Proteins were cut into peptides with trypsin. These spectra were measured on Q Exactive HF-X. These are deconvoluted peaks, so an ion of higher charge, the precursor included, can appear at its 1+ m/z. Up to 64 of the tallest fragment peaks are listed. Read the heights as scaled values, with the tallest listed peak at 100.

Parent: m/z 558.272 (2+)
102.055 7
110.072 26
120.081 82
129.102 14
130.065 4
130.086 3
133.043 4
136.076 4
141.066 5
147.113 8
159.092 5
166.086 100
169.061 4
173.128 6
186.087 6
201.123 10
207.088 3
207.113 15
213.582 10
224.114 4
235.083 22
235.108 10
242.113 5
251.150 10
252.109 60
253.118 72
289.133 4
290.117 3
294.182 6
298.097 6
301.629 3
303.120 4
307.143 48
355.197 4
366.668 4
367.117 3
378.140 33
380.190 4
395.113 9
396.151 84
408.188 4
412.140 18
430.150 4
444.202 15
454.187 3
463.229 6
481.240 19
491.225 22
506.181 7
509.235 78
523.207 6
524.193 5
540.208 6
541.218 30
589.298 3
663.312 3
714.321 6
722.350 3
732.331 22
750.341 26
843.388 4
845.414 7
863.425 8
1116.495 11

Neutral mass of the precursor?
1114.529 Da, calculated as (m/z − 1.00728) × 2.

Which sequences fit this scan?
EEHLPGSLSF (very strong)

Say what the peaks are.
* 102.055 = a1+
* 110.072 = H immonium
* 120.081 = F immonium
* 166.086 = y1+
* 173.128 = internal-SL-CO
* 201.123 = internal-SL
* 235.108 = y2-H2O+
* 242.113 = internal-PGS
* 251.150 = internal-HL
* 253.118 = y2+
* 355.197 = internal-LPGS
* 366.668 = b7-H2O++
* 378.140 = b3-H2O+
* 380.190 = internal-EHL
* 396.151 = b3+
* 481.240 = a4+
* 491.225 = b4-H2O+
* 509.235 = b4+
* 589.298 = y6-H2O+
* 663.312 = b6+
* 722.350 = a7+
* 732.331 = b7-H2O+
* 750.341 = b7+
* 845.414 = b8-H2O+
* 863.425 = b8+